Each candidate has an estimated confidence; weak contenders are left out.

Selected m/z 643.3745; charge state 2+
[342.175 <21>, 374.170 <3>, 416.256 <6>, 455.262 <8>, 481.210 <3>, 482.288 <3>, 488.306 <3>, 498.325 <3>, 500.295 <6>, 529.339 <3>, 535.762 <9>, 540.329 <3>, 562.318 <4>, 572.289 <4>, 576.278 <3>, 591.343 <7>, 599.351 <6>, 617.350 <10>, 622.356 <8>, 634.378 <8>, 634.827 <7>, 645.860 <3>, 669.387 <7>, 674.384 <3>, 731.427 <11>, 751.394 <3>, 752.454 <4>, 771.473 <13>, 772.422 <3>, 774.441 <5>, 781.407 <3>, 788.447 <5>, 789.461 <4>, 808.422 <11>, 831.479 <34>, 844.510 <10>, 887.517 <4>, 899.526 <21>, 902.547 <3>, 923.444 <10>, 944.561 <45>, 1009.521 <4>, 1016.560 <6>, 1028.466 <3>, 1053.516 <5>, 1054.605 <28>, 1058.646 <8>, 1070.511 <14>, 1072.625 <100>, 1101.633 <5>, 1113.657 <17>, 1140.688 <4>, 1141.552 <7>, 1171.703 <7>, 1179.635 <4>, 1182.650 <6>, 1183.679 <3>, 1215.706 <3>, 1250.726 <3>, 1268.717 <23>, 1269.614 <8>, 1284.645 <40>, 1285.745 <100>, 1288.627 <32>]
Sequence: NVQIK[+86.0368]EDLIK
Confidence: 90%
Mods: hydroxyisobutyrylation on K5
Calculated mass: 1284.7289 Da
Share of listed intensity explained: 36%
Protein's organism: Mus musculus
Order not shown by the fragments: D7-K10
Annotation: 342.175 [b3] | 455.262 [b4] | 488.306 [y4] | 572.289 [internal IK[+86.0368]ED] | 617.350 [y5] | 669.387 [b5] | 781.407 [b6-NH3] | 831.479 [y6] | 944.561 [y7] | 1009.521 [b8-NH3] | 1054.605 [y8-H2O] | 1072.625 [y8] | 1171.703 [y9]

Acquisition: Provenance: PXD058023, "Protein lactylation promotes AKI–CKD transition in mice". This one is from Mus musculus. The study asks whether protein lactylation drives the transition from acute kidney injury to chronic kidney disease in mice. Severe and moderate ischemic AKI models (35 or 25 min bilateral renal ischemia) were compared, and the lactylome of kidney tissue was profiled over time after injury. Enzyme: trypsin. Instrument used: timsTOF Pro. These are deconvoluted peaks, so an ion of higher charge, the precursor included, can appear at its 1+ m/z.